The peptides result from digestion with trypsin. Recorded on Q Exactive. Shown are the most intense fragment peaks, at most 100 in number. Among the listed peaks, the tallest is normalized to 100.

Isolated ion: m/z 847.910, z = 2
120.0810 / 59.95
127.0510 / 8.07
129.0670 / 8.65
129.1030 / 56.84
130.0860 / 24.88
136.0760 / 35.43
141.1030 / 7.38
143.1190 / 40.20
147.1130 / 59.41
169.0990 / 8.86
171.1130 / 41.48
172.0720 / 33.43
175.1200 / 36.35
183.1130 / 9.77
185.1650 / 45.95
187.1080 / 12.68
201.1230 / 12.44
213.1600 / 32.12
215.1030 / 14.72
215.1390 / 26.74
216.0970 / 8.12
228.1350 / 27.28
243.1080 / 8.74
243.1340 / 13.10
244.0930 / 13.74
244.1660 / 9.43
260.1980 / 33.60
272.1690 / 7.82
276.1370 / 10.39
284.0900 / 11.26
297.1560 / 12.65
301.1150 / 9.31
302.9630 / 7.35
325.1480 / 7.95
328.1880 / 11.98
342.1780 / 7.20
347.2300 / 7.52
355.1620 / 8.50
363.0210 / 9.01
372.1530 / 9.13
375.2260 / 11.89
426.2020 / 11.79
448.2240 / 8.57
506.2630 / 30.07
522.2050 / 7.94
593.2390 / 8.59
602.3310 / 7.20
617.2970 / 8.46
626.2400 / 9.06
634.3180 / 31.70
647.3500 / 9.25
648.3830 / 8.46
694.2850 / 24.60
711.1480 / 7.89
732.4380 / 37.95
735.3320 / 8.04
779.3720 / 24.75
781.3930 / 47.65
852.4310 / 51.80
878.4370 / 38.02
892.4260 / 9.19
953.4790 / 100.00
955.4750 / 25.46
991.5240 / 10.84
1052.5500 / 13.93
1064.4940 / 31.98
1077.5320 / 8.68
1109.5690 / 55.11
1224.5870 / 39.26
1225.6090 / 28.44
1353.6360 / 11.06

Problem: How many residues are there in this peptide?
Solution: A total of 16 residues.

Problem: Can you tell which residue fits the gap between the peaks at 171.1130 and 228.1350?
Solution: Spacing 57.0220 -> glycine (G), residue mass 57.0215.

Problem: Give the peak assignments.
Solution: y8 953.4790 | imm F 120.0810 | y1 147.1130 | y1-H2O 129.1030 | y10 1109.5690 | y7 852.4310 | y6 781.3930 | b2 171.1130 | a2 143.1190 | y11 1224.5870 | y2 260.1980 | int GN 172.0720 | y5 634.3180 | y4 506.2630 | b3 228.1350 | y1-NH3 130.0860 | y9 1052.5500 | int NE 244.0930 | int VT 201.1230 | y3 375.2260 | y12 1353.6360 | int FQ 276.1370 | int VT-H2O 183.1130 | int GNE 301.1150 | int AGNE 372.1530 | b7-NH3 626.2400 | int AGN 243.1080 | int AG 129.0670 | y5-NH3 617.2970 | int NE-CO 216.0970 | b4-NH3 325.1480 | int FQMD 522.2050 | b4 342.1780

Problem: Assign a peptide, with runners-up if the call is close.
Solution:
#1 VAGNEDGVTAFQMDIK | 99%